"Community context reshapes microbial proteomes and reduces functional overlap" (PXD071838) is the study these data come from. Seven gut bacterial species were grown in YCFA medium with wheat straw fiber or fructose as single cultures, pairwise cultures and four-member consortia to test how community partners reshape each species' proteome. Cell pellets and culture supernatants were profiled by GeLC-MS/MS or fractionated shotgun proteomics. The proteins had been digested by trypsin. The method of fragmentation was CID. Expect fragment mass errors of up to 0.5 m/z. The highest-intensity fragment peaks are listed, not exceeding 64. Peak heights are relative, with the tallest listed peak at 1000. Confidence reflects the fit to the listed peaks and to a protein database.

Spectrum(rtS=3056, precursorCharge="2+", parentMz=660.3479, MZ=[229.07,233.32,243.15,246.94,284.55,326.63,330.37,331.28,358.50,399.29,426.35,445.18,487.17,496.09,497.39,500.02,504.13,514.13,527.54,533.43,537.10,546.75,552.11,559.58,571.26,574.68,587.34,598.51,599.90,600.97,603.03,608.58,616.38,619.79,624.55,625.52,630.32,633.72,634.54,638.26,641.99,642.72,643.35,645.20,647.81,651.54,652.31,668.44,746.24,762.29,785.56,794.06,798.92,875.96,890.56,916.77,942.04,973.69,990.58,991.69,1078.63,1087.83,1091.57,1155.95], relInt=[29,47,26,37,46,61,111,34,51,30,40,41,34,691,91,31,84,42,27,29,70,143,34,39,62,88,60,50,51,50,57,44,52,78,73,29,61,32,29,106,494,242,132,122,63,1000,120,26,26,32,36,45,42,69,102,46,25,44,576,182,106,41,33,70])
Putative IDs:
1. DLTPSMTSQIVK [98%]
Chemical formula: C56H98N14O20S | Species: Butyrivibrio fibrisolvens | Order taken from the database: D1-L2, P4-M6, S8-K12
Ions assigned:
651.54 → precursor-18(2+)
496.09 → y9(2+)
990.58 → y9
991.69 → y9 M+1
546.75 → y10(2+)
645.20 → b6
330.37 → b3
497.39 → b5-17
574.68 → y5
973.69 → y9-17
1091.57 → y10
399.29 → a4